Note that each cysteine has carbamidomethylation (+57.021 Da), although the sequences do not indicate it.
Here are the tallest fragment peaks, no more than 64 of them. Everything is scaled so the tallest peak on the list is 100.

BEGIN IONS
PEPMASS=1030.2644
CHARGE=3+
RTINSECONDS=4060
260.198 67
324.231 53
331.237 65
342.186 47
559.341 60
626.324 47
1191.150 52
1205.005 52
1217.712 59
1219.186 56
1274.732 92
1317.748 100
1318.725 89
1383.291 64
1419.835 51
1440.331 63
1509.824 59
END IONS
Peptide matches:
1. LPLMSLTELLNVVRPSGLLSPDAILDAIK 0.90
Molecular formula: C140H242N34O41S
Precursor mass error: +3.1 ppm
Bonds covered: 7 of 28
Taxon: Homo sapiens
Order not shown by the fragments: L1-L3, S5-L6, T7-R14, P15-I24, L25-D26, I28-K29
Marked peaks:
m/z 260.198: y2
m/z 324.231: b3
m/z 331.237: y3
m/z 342.186: int. PLM
m/z 559.341: y5
m/z 1217.712: y23++
m/z 1317.748: y25++
m/z 1383.291: y26++
m/z 1509.824: y15

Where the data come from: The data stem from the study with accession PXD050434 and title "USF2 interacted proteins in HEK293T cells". Sample origin: Homo sapiens. Sample conditions: strain: HEK293T; material: cells; genotype: overexpression of GFP-USF2; treatment: GFP-Trap pull-down (bait GFP-USF2); extract: GFP-Trap eluate. Digest: trypsin. Instrument and fragmentation method: Orbitrap Exploris 240, HCD.